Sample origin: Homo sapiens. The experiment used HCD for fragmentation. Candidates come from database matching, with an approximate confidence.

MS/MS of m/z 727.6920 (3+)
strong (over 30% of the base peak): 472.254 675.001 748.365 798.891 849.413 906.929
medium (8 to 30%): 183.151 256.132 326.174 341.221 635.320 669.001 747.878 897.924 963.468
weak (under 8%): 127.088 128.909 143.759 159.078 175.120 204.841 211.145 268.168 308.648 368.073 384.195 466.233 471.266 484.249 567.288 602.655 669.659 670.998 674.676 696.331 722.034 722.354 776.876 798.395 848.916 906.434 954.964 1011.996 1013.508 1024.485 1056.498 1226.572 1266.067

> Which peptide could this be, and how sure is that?
TGPLDTTPEGRPGEVSDAPQ(+0.98)R
Confidence in the match: 0.99
Could also be: nothing close

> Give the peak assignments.
175.120 (y1); 472.254 (y4); 1056.498 (y10); 635.320 (y12++); 748.365 (y14++); 798.891 (y15++); 849.413 (y16++); 906.929 (y17++); 963.468 (y18++); 1011.996 (y19++); 675.001 (y19+++); 159.078 (b2); 256.132 (b3); 484.249 (b5); 897.924 (y17-H2O++); 954.964 (y18-NH3++); 466.233 (b5-H2O); 696.331 (b14-NH3++); 183.151 (PL-CO internal); 211.145 (PL internal); 268.168 (GPL internal); 326.174 (PLD internal)